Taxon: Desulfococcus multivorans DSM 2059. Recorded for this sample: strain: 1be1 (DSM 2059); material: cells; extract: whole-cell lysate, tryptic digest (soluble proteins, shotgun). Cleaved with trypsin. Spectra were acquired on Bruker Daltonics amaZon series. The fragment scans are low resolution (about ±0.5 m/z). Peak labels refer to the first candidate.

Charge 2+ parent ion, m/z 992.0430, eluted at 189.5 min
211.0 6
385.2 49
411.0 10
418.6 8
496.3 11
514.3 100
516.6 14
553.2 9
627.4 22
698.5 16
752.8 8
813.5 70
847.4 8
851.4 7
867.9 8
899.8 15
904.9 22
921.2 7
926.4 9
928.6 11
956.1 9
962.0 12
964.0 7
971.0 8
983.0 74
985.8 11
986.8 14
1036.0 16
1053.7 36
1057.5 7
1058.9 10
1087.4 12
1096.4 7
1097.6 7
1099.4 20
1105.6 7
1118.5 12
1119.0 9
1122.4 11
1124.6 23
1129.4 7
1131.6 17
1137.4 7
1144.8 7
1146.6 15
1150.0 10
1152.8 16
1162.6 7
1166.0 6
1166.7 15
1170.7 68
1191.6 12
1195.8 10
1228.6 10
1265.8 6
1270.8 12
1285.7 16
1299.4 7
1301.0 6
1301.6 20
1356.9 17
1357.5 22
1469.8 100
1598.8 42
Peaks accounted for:
385.2 → y(3)
514.3 → y(4)
627.4 → y(5)
698.5 → y(6)
813.5 → y(7)
847.4 → y(17)++
1057.5 → b(12)
1170.7 → b(13)
1285.7 → b(14)
1469.8 → b(16)
1598.8 → b(17)
496.3 → y(4)-H2O
1265.8 → y(12)-NH3
926.4 → y(8) or y(19)++
983.0 → precursor-H2O++
Peptide call: MSAAAVIGDLAGIDAIEPLR [90%]
Error: +10.5 ppm | Share of listed intensity explained: 51% | Protein's organism: Desulfococcus multivorans | Precursor neutral mass: 1982.071 Da